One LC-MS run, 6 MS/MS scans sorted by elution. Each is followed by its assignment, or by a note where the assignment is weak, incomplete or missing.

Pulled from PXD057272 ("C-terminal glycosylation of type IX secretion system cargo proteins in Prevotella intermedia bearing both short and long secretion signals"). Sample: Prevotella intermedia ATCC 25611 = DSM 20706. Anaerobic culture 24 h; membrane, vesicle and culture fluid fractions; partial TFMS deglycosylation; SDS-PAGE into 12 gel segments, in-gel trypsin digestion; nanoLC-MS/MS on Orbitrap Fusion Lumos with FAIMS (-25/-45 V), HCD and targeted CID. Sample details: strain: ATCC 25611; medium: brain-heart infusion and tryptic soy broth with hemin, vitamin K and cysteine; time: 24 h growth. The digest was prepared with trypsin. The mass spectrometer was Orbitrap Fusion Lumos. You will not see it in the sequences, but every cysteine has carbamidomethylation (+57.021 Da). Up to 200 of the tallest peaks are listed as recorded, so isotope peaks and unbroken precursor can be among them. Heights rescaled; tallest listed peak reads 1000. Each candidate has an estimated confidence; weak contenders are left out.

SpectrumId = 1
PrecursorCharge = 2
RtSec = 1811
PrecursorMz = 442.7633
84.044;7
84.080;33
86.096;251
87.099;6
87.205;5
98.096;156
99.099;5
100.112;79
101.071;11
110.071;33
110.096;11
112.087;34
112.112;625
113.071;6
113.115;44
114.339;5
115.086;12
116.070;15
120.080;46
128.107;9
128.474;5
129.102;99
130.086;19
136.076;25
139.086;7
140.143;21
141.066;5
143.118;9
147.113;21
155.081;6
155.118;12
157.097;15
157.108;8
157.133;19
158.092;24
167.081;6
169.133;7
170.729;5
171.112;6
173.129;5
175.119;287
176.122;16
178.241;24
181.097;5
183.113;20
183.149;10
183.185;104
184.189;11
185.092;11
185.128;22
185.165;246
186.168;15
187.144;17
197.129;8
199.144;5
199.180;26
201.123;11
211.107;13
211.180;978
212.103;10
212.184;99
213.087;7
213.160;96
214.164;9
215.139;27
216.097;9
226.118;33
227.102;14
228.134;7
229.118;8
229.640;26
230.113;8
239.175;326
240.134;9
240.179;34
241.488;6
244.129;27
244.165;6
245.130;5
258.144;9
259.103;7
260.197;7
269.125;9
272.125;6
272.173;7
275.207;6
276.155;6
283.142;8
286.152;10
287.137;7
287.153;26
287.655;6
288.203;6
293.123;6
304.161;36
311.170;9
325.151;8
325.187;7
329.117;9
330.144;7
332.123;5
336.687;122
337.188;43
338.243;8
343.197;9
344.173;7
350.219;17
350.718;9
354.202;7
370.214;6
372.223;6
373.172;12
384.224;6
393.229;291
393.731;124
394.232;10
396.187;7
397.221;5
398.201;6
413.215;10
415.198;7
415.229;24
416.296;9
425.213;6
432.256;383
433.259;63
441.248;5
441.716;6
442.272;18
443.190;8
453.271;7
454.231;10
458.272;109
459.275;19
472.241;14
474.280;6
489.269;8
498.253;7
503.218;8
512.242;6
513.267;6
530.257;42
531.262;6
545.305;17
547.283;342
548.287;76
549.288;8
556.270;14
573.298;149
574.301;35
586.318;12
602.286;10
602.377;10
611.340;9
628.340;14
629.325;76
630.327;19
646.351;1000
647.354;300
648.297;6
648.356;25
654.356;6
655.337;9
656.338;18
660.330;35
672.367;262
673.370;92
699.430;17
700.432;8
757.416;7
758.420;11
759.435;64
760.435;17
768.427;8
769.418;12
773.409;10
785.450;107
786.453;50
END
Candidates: no confident match

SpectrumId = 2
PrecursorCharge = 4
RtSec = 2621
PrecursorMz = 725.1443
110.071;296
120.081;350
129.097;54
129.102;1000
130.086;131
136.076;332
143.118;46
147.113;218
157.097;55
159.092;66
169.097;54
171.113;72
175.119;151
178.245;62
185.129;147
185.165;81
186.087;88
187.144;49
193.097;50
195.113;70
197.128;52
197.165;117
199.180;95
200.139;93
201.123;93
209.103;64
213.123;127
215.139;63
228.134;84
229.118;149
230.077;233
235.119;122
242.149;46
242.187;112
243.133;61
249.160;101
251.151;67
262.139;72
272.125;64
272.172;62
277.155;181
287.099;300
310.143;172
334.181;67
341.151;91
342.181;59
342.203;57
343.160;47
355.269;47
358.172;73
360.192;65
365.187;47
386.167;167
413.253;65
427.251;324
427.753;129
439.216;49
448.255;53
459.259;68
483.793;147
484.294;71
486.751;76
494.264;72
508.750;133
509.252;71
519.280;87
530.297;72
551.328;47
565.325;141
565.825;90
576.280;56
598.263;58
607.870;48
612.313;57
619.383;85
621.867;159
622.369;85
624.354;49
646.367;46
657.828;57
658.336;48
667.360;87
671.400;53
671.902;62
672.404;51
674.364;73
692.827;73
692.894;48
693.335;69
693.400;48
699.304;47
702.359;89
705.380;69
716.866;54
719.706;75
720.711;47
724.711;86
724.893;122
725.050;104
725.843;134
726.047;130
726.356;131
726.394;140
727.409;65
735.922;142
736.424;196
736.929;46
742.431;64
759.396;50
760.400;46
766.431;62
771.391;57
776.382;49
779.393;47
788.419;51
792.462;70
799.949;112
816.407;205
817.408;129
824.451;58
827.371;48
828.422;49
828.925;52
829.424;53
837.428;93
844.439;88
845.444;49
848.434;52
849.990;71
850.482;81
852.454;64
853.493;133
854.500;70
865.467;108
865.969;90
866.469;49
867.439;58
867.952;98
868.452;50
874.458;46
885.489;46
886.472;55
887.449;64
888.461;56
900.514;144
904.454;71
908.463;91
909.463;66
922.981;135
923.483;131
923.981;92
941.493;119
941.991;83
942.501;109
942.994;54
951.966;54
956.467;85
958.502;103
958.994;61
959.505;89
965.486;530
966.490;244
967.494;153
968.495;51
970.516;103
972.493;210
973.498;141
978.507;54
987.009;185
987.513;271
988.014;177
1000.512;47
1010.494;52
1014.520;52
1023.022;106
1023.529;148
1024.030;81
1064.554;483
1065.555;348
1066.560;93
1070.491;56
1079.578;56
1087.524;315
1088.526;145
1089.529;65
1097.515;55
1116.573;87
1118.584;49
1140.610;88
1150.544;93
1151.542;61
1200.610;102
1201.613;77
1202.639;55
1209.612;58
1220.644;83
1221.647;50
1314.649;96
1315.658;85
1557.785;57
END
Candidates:
1. KLIYTPHIYLVELNIDGVNHAAIM[Dioxidation]K (confidence 90%)
Monoisotopic mass: 2896.5521 Da | Residues the ladder does not order: K1-L2, Y4-T5, P6-H7, G17-V18, H20-A21, A22-I23
Peak assignments:
- imm(H), 110.07
- y1-H2O, 129.10
- y1-NH3, 130.09
- imm(Y), 136.08
- y1, 147.11
- b2, 242.19
- internal DGV, 272.13
- y2, 310.14
- internal LVE, 342.20
- internal NID, 343.16
- b3, 355.27
- internal DGVN, 386.17
- b7++, 427.25
- b7++ 13C, 427.75
- b8++, 483.79
- b8++ 13C, 484.29
- y9++, 486.75
- y4, 494.26
- b9++, 565.33
- b9++ 13C, 565.83
- b5, 619.38
- b10++, 621.87
- b10++ 13C, 622.37
- internal PHIYL, 624.35
- y12++, 657.83
- y12++ 13C, 658.34
- b11++, 671.40
- b11++ 13C, 671.90
- b11++ 13C2, 672.40
- y6, 702.36
- b12-NH3++, 727.41
- b12++, 735.92
- b12++ 13C, 736.42
- b12++ 13C2, 736.93
- b13++, 792.46
- y7, 816.41
- y7 13C, 817.41
- y15++, 828.42
- y15++ 13C, 828.93
- y15++ 13C2, 829.42
- y22+++, 848.43
- b7, 853.49
- b7 13C, 854.50
- y9, 972.49
- y9 13C, 973.50
- y18-NH3++, 1014.52
- y10-NH3, 1070.49
- y10, 1087.52
- y10 13C, 1088.53
- y10 13C2, 1089.53
- y11, 1200.61
- y11 13C, 1201.61
- y12, 1314.65
- y12 13C, 1315.66

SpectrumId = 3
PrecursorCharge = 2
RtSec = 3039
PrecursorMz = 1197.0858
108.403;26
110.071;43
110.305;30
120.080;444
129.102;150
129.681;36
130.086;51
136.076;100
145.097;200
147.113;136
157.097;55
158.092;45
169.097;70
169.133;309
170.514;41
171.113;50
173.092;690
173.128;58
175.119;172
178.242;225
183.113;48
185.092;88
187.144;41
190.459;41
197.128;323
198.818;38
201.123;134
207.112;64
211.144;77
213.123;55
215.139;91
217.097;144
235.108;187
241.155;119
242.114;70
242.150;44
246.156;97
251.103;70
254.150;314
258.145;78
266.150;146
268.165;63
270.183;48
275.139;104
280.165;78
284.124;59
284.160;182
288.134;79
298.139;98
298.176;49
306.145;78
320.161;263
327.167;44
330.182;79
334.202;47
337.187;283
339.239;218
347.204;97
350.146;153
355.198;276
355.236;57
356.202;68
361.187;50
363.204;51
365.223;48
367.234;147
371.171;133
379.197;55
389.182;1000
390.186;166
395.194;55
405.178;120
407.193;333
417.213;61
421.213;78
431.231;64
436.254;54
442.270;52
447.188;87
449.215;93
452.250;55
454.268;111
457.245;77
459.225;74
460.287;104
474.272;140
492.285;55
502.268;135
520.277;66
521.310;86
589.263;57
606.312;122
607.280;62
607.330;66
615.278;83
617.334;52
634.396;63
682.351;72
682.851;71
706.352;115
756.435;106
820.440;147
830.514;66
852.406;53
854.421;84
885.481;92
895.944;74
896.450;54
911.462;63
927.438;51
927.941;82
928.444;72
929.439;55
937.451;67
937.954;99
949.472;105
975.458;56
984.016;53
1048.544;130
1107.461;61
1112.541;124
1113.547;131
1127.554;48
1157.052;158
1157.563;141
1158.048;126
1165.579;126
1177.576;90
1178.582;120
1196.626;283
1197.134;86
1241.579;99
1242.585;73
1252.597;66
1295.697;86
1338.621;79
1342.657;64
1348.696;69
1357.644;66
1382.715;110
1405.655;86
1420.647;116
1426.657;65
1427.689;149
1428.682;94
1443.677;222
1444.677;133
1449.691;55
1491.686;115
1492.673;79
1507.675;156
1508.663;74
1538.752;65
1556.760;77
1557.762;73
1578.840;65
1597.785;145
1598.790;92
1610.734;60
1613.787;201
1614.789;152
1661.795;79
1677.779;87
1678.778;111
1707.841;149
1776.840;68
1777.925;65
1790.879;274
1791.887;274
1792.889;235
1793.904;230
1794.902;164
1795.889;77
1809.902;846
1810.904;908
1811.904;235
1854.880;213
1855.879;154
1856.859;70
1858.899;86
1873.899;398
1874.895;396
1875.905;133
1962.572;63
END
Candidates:
1. TAFSIPVGISYEYENVM[Dioxidation]LTAR (confidence 85%)
2. none of these (confidence 15%)
Monoisotopic mass: 2392.1621 Da | Residues the ladder does not order: T1-A2, G8-I9, Y11-M17
Peak assignments:
- imm(F), 120.08
- imm(Y), 136.08
- a2, 145.10
- y1-NH3, 158.09
- b2, 173.09
- y1, 175.12
- y2, 246.16
- internal PVG, 254.15
- internal GIS, 258.15
- internal VGI, 270.18
- internal SIP-H2O, 280.17
- internal AFS-H2O, 288.13
- internal SIP, 298.18
- internal AFS, 306.15
- b3, 320.16
- y3, 347.20
- internal IPVG, 367.23
- a4, 379.20
- b4-H2O, 389.18
- b4-H2O 13C, 390.19
- b4, 407.19
- internal PVGIS, 454.27
- y4, 460.29
- a5, 492.29
- b5-H2O, 502.27
- b5, 520.28
- b6, 617.33
- y16++, 937.45
- y16++ 13C, 937.95
- y11, 1420.65
- y12, 1507.68
- y14, 1677.78
- y14 13C, 1678.78
- y15, 1776.84
- y16-NH3, 1856.86
- y16, 1873.90
- y16 13C, 1874.90
- y16 13C2, 1875.91

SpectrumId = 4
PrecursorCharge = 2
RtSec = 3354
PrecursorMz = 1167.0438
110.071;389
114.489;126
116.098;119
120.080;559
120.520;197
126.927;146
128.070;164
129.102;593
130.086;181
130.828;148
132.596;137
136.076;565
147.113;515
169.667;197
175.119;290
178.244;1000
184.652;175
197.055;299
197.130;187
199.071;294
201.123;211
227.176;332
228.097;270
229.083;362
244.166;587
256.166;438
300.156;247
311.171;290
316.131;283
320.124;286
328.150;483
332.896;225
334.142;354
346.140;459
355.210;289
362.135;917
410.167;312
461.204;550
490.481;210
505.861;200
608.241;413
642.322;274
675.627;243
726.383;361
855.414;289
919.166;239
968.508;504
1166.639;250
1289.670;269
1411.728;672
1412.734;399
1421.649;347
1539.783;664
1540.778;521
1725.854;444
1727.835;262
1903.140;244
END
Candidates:
1. [Acetyl]-DGFVM[Oxidation]GEGAGCLILEELEHAK (confidence 85%)
2. none of these (confidence 15%)
Monoisotopic mass: 2332.0715 Da | Residues the ladder does not order: D1-F3, G6-E7, G8-A9, G10-I13, E16-E18, H19-A20
Peak assignments:
- imm(H), 110.07
- imm(F), 120.08
- y1-H2O, 129.10
- y1-NH3, 130.09
- y1, 147.11
- b2-H2O, 197.06
- y2-NH3, 201.12
- internal LI, 227.18
- a3, 334.14
- y3, 355.21
- b3, 362.14
- b4, 461.20
- b5, 608.24
- y6, 726.38
- y7, 855.41
- y8, 968.51
- y12, 1411.73
- y12 13C, 1412.73
- y14, 1539.78
- y14 13C, 1540.78
- y16, 1725.85

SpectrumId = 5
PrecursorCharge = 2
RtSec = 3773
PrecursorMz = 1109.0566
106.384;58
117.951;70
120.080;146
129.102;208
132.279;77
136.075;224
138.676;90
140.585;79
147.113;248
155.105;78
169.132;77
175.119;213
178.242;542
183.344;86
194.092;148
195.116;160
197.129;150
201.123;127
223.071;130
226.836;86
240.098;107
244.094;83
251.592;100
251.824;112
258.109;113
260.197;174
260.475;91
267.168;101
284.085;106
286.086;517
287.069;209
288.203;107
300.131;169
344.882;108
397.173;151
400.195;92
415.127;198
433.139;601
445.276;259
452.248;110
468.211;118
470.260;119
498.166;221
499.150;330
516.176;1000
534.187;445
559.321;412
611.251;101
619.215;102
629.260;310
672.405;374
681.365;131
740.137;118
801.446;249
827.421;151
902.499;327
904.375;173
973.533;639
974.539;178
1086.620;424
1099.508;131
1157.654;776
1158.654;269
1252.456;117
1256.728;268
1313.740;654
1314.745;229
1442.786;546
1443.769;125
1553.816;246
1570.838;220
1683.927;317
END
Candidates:
1. [Acetyl]-M[Oxidation]NETLQEGVALATEINNALK (confidence 60%)
2. none of these (confidence 40%)
Peak assignments:
- y1-H2O, 129.10
- y1, 147.11
- b2-CH4SO, 240.10
- internal NE, 244.09
- internal QE, 258.11
- y2, 260.20
- b2-H2O, 286.09
- b2-NH3, 287.07
- internal NNA, 300.13
- b3-H2O, 415.13
- b3, 433.14
- y4, 445.28
- b4-H2O, 516.18
- b4, 534.19
- y5, 559.32
- b5-H2O, 629.26
- y6, 672.41
- y7, 801.45
- y8, 902.50
- b7, 904.38
- y9, 973.53
- y9 13C, 974.54
- y10, 1086.62
- y11, 1157.65
- y11 13C, 1158.65
- y12, 1256.73
- y13, 1313.74
- y13 13C, 1314.75
- y14, 1442.79
- y15-NH3, 1553.82
- y15, 1570.84
- y16, 1683.93

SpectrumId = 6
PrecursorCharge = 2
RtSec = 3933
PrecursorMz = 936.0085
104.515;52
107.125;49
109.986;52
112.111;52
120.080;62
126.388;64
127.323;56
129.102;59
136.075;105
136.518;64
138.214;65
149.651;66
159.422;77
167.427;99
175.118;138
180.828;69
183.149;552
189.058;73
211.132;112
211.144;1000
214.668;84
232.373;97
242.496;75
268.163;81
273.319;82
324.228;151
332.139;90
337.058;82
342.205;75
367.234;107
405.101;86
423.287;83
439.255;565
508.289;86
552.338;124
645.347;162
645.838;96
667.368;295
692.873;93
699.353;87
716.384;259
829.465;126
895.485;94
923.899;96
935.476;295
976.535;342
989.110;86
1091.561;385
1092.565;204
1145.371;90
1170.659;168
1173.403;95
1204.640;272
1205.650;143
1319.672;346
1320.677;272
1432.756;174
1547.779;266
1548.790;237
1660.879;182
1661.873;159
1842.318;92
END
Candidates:
1. [Delta:H(2)C(2)]-LAIDLDIDFIAHSFVR (confidence 90%)
Monoisotopic mass: 1869.9989 Da | Residues the ladder does not order: L1-A2, S13-V15
Peak assignments:
- a1, 112.11
- imm(F), 120.08
- y1, 175.12
- a2, 183.15
- b2, 211.14
- b3, 324.23
- b4, 439.26
- y4, 508.29
- b5, 552.34
- y5, 645.35
- b6, 667.37
- y6-NH3, 699.35
- y6, 716.38
- y7, 829.47
- b8, 895.49
- y8, 976.54
- y9, 1091.56
- y9 13C, 1092.57
- y10, 1204.64
- y10 13C, 1205.65
- y11, 1319.67
- y11 13C, 1320.68
- y12, 1432.76
- y13, 1547.78
- y13 13C, 1548.79
- y14, 1660.88
- y14 13C, 1661.87